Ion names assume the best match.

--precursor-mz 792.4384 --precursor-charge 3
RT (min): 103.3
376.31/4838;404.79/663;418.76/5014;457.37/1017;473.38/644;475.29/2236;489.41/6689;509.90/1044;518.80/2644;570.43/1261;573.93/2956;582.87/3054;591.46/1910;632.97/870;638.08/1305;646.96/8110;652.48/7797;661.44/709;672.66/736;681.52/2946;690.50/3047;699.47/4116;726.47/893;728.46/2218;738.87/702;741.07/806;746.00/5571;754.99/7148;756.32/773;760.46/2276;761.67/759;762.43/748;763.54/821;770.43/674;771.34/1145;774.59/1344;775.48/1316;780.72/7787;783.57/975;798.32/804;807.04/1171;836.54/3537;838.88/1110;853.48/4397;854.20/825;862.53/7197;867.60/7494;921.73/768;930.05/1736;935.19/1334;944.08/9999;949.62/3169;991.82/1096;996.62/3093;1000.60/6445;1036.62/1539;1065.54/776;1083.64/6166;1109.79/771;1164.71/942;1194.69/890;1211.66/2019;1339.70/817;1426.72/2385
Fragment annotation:
376.31  y1 +K(+229.16)
489.41  y2 +L
652.48  y3 +Y
780.72  y4 +Q
867.60  y5 +S
996.62  y6 +E
1083.64  y7 +S
1211.66  y8 +Q
1339.70  y9 +Q
1426.72  y10 +S
770.43  y11^2 +L
838.88  y12^2 +H
457.37  b2 +(+229.16)-QV
570.43  b3 +L
699.47  b4 +E
836.54  b5 +H
418.76  b5^2
949.62  b6 +L
475.29  b6^2
1036.62  b7 +S
518.80  b7^2
1164.71  b8 +Q
582.87  b8^2
646.96  b9^2 +Q
690.50  b10^2 +S
754.99  b11^2 +E
798.32  b12^2 +S
862.53  b13^2 +Q
944.08  b14^2 +Y
1000.60  b15^2 +L
763.54  y4-NH3
1065.54  y7-H2O
1194.69  y8-NH3
661.44  y9-H2O^2
573.93  b8-H2O^2
638.08  b9-H2O^2
746.00  b11-H2O^2
853.48  b13-H2O^2
935.19  b14-H2O^2
681.52  b10-H2O^2 or b4-H2O
Best hit: (+229.16)-QVLEHLSQQSESQYLK(+229.16)
Match confidence: near certain
Modified residues: a TMT 6/10/11-plex tag on the N-terminus and a TMT 6/10/11-plex tag on K16
Formula: C99[13C]8H173N25[15N]2O33
Monoisotopic mass: 2374.2898 Da
Error: +1.5 ppm
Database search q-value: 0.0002
Source protein: E3 ubiquitin-protein ligase HACE1 (HACE1, Q8IYU2)
Residues: 275-290
Precursor neutral mass: 2374.293 Da
Order not shown by the fragments: Q1-V2

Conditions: This one is from Homo sapiens. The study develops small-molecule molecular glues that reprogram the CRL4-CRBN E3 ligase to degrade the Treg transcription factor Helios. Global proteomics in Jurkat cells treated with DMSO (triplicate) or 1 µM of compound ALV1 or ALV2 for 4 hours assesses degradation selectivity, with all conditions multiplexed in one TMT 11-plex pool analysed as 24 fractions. Sample details: run type: fraction series; strain: Jurkat; material: cells; health: T-cell acute lymphoblastic leukemia cell line; time: 4 hours; tmt channels: vehicle (DMSO) x3, ALV1 1 µM, ALV2 1 µM; fraction: 7. The proteins had been digested by trypsin. The fragmentation method was CID, and the measurements were made on Orbitrap Fusion Lumos. Fragment masses are of low resolution, good to about 0.5 m/z.